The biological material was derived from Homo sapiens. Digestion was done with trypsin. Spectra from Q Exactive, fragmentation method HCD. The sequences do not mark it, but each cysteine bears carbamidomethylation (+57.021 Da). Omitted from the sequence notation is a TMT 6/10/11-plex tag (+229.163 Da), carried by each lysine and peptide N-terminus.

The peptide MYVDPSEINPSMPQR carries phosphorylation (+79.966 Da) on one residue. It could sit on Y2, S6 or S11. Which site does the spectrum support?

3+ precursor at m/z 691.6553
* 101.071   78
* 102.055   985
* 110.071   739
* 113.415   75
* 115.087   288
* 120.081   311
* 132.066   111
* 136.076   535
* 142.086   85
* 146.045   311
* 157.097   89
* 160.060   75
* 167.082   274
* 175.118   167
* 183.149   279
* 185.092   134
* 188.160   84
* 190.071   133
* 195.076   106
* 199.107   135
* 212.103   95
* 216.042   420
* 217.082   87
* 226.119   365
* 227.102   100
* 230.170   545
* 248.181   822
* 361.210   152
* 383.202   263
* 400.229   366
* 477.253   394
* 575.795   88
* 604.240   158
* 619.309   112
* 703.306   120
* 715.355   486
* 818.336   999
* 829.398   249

Result: site Y2, MY[+79.9663]VDPSEINPSMPQR. Take b2 at 604.240, b3 at 703.306 and b4 at 818.336: this evidence fits Y2 and not S6. Y2, not S11, is consistent with y6 at 715.355, b4 at 818.336 and y7 at 829.398.

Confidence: 99%
Labelled peaks:
Q immonium	101.071
E immonium	102.055
Y immonium	136.076
y1	175.118
Y(ph) immonium	216.042
whole tag	230.170
b1	361.210
y3-17	383.202
y3	400.229
b2	604.240
y11-18^2+	619.309
b3	703.306
y6	715.355
b4	818.336
y7	829.398